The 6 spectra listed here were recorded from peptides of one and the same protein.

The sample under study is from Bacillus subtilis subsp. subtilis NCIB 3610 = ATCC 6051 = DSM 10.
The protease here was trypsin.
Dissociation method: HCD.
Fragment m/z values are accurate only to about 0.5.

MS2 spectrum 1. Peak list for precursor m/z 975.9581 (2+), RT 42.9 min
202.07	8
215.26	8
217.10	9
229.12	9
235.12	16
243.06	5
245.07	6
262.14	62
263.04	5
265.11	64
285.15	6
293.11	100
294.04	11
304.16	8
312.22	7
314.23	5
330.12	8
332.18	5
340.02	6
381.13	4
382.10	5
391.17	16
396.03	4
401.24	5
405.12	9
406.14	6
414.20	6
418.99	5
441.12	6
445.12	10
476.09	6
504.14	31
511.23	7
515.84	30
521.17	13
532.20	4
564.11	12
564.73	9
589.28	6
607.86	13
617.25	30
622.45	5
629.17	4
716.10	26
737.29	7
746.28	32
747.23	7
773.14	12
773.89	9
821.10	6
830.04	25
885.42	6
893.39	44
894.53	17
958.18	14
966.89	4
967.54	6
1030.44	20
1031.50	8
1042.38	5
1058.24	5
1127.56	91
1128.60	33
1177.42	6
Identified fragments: [(262.14, "y2"), (391.17, "y3"), (504.14, "y4"), (617.25, "y5"), (746.28, "y6"), (893.39, "y7"), (1030.44, "y8"), (515.84, "y8++"), (1127.56, "y9"), (564.11, "y9++"), (607.86, "y10++"), (716.10, "y12++"), (830.04, "y14++"), (293.11, "b2"), (406.14, "b3"), (521.17, "b4"), (737.29, "b6"), (1058.24, "b9"), (245.07, "y2-NH3"), (265.11, "a2"), (1177.42, "a10"), (966.89, "precursor-H2O++"), (747.23, "y6 isotope"), (1031.50, "y8 isotope"), (1128.60, "y9 isotope")]
Possible sequences:
1. YEIDTDSPHFEILESR	0.99

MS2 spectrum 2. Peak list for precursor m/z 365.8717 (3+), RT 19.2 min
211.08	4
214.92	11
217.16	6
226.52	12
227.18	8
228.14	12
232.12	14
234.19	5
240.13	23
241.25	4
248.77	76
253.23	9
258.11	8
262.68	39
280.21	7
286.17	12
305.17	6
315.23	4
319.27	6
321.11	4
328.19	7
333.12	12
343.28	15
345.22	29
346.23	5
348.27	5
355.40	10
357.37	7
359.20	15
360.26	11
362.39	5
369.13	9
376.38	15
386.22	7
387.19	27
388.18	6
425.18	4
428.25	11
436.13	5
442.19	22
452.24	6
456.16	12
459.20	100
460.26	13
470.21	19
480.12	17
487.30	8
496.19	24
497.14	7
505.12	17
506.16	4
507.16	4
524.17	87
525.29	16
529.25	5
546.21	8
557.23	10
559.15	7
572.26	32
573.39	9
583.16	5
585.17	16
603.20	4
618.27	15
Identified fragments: [(232.12, "y2"), (345.22, "y3"), (459.20, "y4"), (572.26, "y5"), (355.40, "y6++"), (470.21, "y8++"), (286.17, "b2"), (387.19, "b3"), (524.17, "b4"), (262.68, "b4++"), (376.38, "b6++"), (328.19, "y3-NH3"), (369.13, "b3-H2O"), (258.11, "a2"), (359.20, "a3"), (388.18, "b3 isotope"), (460.26, "y4 isotope"), (525.29, "b4 isotope"), (573.39, "y5 isotope")]
Possible sequences:
1. RETHINLGR	0.99

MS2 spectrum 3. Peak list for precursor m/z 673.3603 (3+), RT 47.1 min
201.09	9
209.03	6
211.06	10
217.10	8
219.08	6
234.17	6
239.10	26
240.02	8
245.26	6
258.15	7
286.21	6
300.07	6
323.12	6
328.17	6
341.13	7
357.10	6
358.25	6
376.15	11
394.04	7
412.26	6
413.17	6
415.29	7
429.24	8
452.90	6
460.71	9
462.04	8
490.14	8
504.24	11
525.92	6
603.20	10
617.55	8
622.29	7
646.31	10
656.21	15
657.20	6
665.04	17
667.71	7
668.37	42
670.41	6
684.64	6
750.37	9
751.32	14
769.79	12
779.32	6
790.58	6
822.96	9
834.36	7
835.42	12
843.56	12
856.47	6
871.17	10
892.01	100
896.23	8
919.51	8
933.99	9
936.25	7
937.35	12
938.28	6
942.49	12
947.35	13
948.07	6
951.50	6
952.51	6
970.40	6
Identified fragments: [(603.20, "y5"), (750.37, "y6"), (835.42, "y14++"), (462.04, "b4"), (656.21, "b6"), (856.47, "b8"), (769.79, "y13-H2O++"), (751.32, "b7-H2O"), (657.20, "b6 isotope")]
Possible sequences:
1. YGQLHGISIIWFENGRK	0.99

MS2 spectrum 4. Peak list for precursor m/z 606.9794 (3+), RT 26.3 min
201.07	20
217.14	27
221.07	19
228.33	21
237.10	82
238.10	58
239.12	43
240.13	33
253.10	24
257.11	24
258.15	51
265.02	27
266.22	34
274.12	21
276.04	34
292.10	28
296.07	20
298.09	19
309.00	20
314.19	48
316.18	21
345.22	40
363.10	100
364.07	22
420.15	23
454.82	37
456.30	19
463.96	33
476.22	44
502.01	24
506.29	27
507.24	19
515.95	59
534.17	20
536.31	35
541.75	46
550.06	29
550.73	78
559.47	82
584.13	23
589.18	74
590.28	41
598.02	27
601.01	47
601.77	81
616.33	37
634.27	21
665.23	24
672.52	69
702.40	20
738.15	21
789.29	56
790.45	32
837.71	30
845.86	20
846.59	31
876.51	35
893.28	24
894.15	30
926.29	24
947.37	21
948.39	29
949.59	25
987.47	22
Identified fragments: [(276.04, "y2"), (363.10, "y3"), (476.22, "y4"), (589.18, "y5"), (702.40, "y6"), (789.29, "y7"), (926.29, "y8"), (463.96, "y8++"), (738.15, "y12++"), (845.86, "y14++"), (345.22, "b3"), (237.10, "b4++"), (893.28, "b7"), (515.95, "b8++"), (559.47, "b9++"), (672.52, "b11++"), (584.13, "b5-NH3"), (364.07, "y3 isotope"), (790.45, "y7 isotope")]
Possible sequences:
1. KSEQQYEHSILISEK	0.99

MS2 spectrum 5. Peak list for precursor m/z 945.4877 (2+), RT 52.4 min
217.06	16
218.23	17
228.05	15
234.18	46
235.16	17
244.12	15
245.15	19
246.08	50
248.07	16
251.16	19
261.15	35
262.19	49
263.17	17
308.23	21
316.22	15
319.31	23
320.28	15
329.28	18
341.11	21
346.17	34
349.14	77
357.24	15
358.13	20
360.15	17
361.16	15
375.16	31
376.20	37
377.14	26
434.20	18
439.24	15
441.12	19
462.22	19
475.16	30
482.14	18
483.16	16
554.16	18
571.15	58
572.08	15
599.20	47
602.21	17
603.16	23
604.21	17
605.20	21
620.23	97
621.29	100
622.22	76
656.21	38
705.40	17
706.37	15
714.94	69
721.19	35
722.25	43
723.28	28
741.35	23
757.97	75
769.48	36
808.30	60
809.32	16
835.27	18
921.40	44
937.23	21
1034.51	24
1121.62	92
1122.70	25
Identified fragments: [(346.17, "y3"), (475.16, "y4"), (808.30, "y6"), (921.40, "y7"), (1034.51, "y8"), (1121.62, "y9"), (714.94, "y12++"), (349.14, "b3"), (462.22, "b4"), (599.20, "b5"), (656.21, "b6"), (769.48, "b7"), (605.20, "y5-NH3"), (434.20, "a4"), (741.35, "a7"), (809.32, "y6 isotope"), (1122.70, "y9 isotope")]
Possible sequences:
1. YGQLHGISIIWFENGR	0.99

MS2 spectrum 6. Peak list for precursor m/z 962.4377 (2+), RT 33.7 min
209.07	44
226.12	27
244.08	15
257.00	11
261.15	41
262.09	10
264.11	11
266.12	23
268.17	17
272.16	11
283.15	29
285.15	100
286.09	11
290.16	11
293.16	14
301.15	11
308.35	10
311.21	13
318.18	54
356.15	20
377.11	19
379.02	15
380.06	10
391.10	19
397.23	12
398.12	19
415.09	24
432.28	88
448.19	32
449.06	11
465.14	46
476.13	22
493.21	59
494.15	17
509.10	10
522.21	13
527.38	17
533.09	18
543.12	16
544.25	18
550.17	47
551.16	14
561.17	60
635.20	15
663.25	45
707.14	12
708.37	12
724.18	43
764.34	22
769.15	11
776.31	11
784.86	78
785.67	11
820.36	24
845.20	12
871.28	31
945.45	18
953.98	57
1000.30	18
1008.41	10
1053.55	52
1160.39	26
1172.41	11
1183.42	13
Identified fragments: [(261.15, "y2"), (318.18, "y3"), (432.28, "y4"), (561.17, "y5"), (724.18, "y6"), (871.28, "y7"), (1000.30, "y8"), (1160.39, "y9"), (784.86, "y13++"), (820.36, "y14++"), (285.15, "b3"), (356.15, "b4"), (493.21, "b5"), (550.17, "b6"), (663.25, "b7"), (764.34, "b8"), (1053.55, "b10"), (527.38, "b10++"), (244.08, "y2-NH3"), (268.17, "b3-NH3"), (476.13, "b5-NH3"), (1183.42, "b11-NH3"), (522.21, "a6"), (494.15, "b5 isotope"), (551.16, "b6 isotope")]
Possible sequences:
1. NGLAHGLTC[Carbamidomethyl]EFYENGNK	0.99

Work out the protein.
Immunity protein YwqK (ywqK, P96723).

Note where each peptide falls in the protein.
NGLAHGLTCEFYENGNK (62-78), YGQLHGISIIWFENGR (86-101), YGQLHGISIIWFENGRK (86-102), KSEQQYEHSILISEK (103-117), YEIDTDSPHFEILESR (129-144), RETHINLGR (145-153).

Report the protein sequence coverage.
Of the 154 residues in the protein, the peptides cover 74, or 48%.